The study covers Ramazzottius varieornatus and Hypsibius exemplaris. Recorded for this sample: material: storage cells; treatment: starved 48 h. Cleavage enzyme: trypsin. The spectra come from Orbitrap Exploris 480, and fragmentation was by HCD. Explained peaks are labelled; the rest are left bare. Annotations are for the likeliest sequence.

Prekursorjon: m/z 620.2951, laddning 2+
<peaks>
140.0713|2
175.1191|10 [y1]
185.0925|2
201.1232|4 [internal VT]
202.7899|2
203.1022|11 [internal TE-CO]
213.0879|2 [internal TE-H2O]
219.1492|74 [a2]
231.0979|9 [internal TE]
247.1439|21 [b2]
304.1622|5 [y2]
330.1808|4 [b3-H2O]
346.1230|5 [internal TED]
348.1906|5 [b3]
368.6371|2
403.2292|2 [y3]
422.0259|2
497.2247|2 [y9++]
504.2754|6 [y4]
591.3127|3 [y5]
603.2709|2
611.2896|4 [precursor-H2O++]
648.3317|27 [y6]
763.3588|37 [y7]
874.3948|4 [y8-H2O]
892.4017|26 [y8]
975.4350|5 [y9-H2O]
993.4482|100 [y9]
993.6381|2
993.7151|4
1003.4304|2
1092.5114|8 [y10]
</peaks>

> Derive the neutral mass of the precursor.
The neutral mass is 1238.576 Da, from (m/z − 1.00728) × 2.

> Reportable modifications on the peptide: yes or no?
None to report.

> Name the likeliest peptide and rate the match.
FVTEDGSTVER
Estimated confidence: near certain

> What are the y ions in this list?
y1, y2, y3, y4, y5, y6, y7, y8, y9 and y10.